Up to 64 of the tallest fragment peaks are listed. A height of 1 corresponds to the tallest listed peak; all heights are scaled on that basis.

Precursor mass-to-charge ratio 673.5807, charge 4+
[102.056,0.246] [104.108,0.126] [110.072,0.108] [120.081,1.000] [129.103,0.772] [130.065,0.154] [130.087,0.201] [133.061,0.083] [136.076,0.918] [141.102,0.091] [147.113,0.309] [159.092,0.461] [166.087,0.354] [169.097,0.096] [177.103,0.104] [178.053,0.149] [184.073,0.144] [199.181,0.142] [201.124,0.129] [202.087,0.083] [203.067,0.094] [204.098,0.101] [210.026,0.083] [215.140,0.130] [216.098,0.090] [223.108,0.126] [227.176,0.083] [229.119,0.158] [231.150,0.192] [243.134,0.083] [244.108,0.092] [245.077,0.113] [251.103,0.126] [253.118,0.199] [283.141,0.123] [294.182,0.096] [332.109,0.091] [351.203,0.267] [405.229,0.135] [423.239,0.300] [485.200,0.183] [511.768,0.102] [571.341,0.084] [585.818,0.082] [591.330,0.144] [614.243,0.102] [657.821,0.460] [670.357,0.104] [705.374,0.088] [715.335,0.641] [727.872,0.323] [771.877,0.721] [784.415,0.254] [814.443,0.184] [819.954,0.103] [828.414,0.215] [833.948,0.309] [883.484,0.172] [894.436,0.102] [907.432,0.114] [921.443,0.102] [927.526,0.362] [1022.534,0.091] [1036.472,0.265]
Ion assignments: y1 +K = 147.113, y2 +F = 294.182, y3 +G = 351.203, y9 = 1022.534, y9++ = 511.768, y11++ +YE = 657.821, y12++ +D = 715.335, y13++ +I = 771.877, y14++ +I = 828.414, b3 +KFF = 423.239, b5 +PA = 591.330, b6 +N = 705.374, b8 +SD = 907.432, b9 +E = 1036.472, y1-H2O = 129.103, y1-NH3 = 130.087, b3-H2O = 405.229, internal PA-CO = 141.102, internal PA = 169.097, internal II-CO = 199.181, internal ID-CO = 201.124, internal SD = 203.067, internal TL = 215.140, internal II = 227.176, internal ID = 229.119, internal EI = 243.134, internal DE = 245.077, internal PAN = 283.141, internal SDE = 332.109, internal PANSD = 485.200, internal PANSDE = 614.243, Imm-E = 102.056, Imm-F = 120.081, Imm-Y = 136.076
Match: KFFPANSDEIIDYEGDRTLEGFK
Confidence: 0.99
Mods: none
Theoretical neutral mass: 2690.2864 Da
Error: +2.7 ppm
Bonds covered: 12 of 22
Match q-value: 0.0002

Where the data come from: The sample material stems from Macrostomum lignano. Proteins were subjected to digestion with Lys-N. Instrument and fragmentation method: Q Exactive, HCD.